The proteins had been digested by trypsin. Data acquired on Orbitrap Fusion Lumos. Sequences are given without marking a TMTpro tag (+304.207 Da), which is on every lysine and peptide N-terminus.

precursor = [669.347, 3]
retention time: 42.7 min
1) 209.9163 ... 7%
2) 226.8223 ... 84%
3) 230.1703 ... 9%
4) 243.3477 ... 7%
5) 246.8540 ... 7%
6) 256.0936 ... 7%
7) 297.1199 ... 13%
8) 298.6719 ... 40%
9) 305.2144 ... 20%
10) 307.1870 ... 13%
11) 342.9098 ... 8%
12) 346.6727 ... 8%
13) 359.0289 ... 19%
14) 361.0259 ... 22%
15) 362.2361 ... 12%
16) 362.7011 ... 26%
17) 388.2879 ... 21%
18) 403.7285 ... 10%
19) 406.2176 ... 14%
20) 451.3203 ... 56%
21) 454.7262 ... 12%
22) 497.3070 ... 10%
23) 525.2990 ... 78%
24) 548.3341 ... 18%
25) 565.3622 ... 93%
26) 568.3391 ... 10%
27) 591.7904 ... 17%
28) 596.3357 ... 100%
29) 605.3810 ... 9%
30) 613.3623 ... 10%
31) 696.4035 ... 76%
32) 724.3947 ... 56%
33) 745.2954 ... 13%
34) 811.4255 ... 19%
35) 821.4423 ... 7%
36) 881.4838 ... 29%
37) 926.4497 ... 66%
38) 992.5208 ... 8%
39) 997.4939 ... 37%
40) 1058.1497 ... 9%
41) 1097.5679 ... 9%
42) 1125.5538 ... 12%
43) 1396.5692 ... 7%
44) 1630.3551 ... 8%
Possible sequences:
* GYAQSDAQGQMNK	99%
Explained intensity: 63% | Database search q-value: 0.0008 | Cleavage: one end was not made by the enzyme | Residues whose order the peaks leave open: G9-Q10
Matched peaks:
- 305.2144: cleaved tag
- 362.2361: b1
- 451.3203: y1
- 497.3070: a2
- 525.2990: b2
- 548.3341: y2-NH3
- 565.3622: y2
- 568.3391: a3
- 596.3357: b3
- 696.4035: y3
- 724.3947: b4
- 811.4255: b5
- 881.4838: y5
- 926.4497: b6
- 992.5208: y6-NH3
- 997.4939: b7
- 1125.5538: b8